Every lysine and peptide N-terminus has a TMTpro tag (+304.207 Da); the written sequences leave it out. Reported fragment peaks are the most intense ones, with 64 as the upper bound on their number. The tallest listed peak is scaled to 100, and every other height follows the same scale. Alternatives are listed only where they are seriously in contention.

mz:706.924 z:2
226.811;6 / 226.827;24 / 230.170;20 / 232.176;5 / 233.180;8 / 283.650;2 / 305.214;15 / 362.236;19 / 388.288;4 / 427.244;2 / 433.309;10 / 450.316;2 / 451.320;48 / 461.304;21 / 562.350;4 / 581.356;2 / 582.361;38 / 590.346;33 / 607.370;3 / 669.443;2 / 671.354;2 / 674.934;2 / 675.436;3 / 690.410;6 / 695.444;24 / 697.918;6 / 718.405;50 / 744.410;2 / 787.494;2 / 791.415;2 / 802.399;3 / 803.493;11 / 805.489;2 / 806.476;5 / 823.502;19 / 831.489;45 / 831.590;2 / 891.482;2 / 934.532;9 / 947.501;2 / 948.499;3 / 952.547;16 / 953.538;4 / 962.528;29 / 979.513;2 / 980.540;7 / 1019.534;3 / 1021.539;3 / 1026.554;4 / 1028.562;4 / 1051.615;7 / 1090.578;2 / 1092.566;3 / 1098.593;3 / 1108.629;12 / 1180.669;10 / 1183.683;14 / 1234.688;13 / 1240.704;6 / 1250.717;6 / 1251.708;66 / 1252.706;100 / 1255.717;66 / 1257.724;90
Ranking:
#1 GVEQLMK (confidence 99%)
Monoisotopic mass: 1411.8354 Da
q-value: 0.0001
From protein: Uncharacterized protein (Bd2738, Q6MJN4)
Location: 349-355
Taxon: Bdellovibrio bacteriovorus
Explained peaks: [(305.214, "whole tag"), (362.236, "b1"), (433.309, "a2"), (451.320, "y1"), (461.304, "b2"), (562.350, "a3"), (582.361, "y2"), (590.346, "b3"), (690.410, "a4"), (695.444, "y3"), (697.918, "precursor-H2O++"), (718.405, "b4"), (803.493, "a5"), (805.489, "y4-H2O"), (806.476, "y4-NH3"), (823.502, "y4"), (831.489, "b5"), (934.532, "y5-H2O"), (952.547, "y5"), (962.528, "b6"), (1051.615, "y6")]

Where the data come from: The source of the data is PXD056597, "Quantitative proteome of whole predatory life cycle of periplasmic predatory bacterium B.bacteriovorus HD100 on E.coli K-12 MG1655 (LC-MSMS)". Sample: Bdellovibrio bacteriovorus HD100. Recorded for this sample: strain: HD100 and K-12 MG1655; material: cell pellet; genotype: wild type; medium: Ca/HEPES buffer. The protein sample was treated with trypsin for digestion. Run on Orbitrap Fusion Lumos.